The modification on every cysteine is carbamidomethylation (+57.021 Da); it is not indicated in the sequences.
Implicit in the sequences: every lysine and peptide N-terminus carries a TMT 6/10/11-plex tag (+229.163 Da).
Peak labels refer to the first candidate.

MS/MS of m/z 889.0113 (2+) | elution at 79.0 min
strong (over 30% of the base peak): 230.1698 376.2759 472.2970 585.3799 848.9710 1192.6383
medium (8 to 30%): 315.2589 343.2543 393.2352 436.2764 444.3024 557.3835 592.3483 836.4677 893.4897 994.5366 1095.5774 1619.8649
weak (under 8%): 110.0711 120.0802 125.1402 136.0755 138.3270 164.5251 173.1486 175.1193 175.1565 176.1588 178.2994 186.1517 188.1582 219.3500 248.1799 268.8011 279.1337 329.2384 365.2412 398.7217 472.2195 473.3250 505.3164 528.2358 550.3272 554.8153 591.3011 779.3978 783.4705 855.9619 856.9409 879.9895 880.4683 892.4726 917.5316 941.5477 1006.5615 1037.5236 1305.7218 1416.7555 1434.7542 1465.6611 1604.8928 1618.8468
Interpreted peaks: y1 +K 376.2759 | y2 +E 505.3164 | y3 +S 592.3483 | y5 +PF 836.4677 | y6 +G 893.4897 | y7 +T 994.5366 | y8 +T 1095.5774 | y9 +P 1192.6383 | y10 +L 1305.7218 | y11 +E 1434.7542 | b1 +I 343.2543 | b2 +E 472.2970 | b3 +L 585.3799 | b7 941.5477 | y11-H2O 1416.7555 | a1 315.2589 | a2 444.3024 | a3 557.3835 | imm(F) 120.0802 | intact tag 230.1698
What it could be:
- IELPTTGPFSEK [confident]
Modified residues: only the fixed ones; Monoisotopic mass: 1776.0075 Da; Intensity explained: 65%; Bond coverage: 10 of 11; Taxon: Mus musculus; Residues the ladder does not order: P8-F9

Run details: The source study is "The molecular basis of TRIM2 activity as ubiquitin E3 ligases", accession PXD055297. Species listed for the study: Homo sapiens and Mus musculus. Experimental condition: method: TMT isobaric labelling, high pH reversed-phase fractionation, nanoLC-MS/MS DDA; fraction: fraction 3. The proteins were cleaved with trypsin. Fragmented by HCD.